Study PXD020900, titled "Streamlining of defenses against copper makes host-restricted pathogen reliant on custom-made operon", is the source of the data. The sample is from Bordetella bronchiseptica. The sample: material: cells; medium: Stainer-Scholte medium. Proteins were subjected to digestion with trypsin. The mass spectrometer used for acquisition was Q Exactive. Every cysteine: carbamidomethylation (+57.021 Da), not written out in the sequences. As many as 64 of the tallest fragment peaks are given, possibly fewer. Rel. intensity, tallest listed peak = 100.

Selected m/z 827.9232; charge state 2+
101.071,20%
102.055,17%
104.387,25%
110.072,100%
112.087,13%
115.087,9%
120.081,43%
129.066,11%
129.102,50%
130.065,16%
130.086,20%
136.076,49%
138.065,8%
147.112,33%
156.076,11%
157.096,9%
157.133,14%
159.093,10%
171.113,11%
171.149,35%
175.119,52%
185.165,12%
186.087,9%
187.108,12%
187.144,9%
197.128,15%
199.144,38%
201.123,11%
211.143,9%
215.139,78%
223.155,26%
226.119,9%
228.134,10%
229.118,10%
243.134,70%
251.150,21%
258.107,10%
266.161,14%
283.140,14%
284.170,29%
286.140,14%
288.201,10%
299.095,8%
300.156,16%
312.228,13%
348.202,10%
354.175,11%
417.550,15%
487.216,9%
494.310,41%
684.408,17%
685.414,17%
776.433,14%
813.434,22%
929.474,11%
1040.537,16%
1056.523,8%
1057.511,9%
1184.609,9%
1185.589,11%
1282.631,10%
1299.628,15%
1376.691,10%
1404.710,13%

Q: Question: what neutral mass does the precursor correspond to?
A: The neutral mass is 1653.832 Da, from (m/z − 1.00728) × 2.

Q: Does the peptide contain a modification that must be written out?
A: Modifications to report: none.

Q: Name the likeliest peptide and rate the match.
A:
  IEIDGSNITSMPIHK (0.99)

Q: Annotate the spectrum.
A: 102.055 -> imm(E); 110.072 -> imm(H); 129.102 -> y1-H2O; 130.086 -> y1-NH3; 147.112 -> y1; 215.139 -> a2; 243.134 -> b2; 266.161 -> y2-H2O; 284.170 -> y2; 286.140 -> int IDG; 348.202 -> int PIH; 494.310 -> y4; 813.434 -> y7; 1040.537 -> y9; 1184.609 -> y11; 1282.631 -> y12-NH3; 1299.628 -> y12

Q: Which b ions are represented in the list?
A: b2.

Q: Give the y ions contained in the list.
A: y1, y2, y4, y7, y9, y11 and y12.

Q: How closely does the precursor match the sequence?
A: The deviation from the calculated m/z of 827.9271 is -4.7 ppm.

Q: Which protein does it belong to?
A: Lipopolysaccharide export system ATP-binding protein LptB (lptB, A0ABR4RLX0), residues 77 to 91.